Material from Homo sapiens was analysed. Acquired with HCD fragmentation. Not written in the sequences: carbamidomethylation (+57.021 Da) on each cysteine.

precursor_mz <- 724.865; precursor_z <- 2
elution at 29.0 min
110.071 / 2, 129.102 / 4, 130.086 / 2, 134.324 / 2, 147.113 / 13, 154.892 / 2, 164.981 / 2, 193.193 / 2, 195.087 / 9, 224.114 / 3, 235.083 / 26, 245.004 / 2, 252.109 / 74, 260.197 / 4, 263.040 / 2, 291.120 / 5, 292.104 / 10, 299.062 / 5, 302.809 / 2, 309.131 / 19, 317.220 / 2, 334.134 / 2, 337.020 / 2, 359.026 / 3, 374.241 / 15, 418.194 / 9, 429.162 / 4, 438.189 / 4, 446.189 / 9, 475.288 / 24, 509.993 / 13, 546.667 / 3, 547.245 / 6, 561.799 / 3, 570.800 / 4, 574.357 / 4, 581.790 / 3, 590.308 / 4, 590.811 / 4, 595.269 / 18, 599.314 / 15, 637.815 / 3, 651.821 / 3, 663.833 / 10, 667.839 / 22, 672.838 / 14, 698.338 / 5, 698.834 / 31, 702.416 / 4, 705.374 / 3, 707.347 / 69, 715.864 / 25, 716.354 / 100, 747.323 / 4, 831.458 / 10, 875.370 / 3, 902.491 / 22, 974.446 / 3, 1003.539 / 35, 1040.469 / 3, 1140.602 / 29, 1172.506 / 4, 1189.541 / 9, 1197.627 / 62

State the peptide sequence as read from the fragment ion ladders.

Precursor at m/z 724.865 and 2+, hence neutral mass 1447.715 Da.

y series, C-terminal end first, starting from the mass of water plus a proton (19.018):
y1 147.113: +128.095 = K
y2 260.197: +113.084 = L/I
y3 317.220: +57.023 = G
y4 374.241: +57.021 = G
y5 475.288: +101.047 = T
y6 574.357: +99.069 = V
y7 702.416: +128.059 = Q
y8 831.458: +129.042 = E
y9 902.491: +71.033 = A
y10 1003.539: +101.048 = T
y11 1140.602: +137.063 = H
y12 1197.627: +57.025 = G
What is left from the last y ion to MH+: 251.10 = a gap that may be H + N (this step gives no order)

Start at 1.007 (a proton) and follow the b series from the N-terminus:
b2 252.109: +251.102 = a gap that may be H + N (this step gives no order)
b3 309.131: +57.022 = G
b4 446.189: +137.058 = H
b5 547.245: +101.056 = T
b7 747.323: +200.078 = a gap that may be A + E (this step gives no order)
b8 875.370: +128.047 = Q
b9 974.446: +99.076 = V
b(n) 1189.541: +215.095 = a gap that may be N + T, or Q + S (this step gives no order)
Final b -> MH+ less water: 241.17 = a gap that may be K + L/I (this step gives no order)

The steps fix <gap 251.102>GHTAEQVTGGLK, where a mass stands for residues that they leave open. Leu and Ile weigh the same, so both are written L.

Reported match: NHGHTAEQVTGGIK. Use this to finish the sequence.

NH accounts for the 251.102 gap (calc. 251.102).
Calculated mass 1447.717 Da; observed 1447.715 Da.

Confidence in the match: 99%
Peak assignments:
147.113	y1
260.197	y2
317.220	y3
374.241	y4
475.288	y5
574.357	y6
702.416	y7
831.458	y8
902.491	y9
1003.539	y10
1140.602	y11
570.800	y11^2
1197.627	y12
599.314	y12^2
667.839	y13^2
252.109	b2
309.131	b3
446.189	b4
547.245	b5
747.323	b7
875.370	b8
438.189	b8^2
974.446	b9
1189.541	b12
595.269	b12^2
651.821	b13^2
129.102	y1-H2O
130.086	y1-NH3
561.799	y11-H2O^2
590.308	y12-H2O^2
590.811	y12-NH3^2
235.083	b2-NH3
291.120	b3-H2O
292.104	b3-NH3
429.162	b4-NH3
1172.506	b12-NH3
224.114	a2
418.194	a4
715.864	precursor-H2O^2
716.354	precursor-NH3^2
195.087	int(HG)
110.071	imm H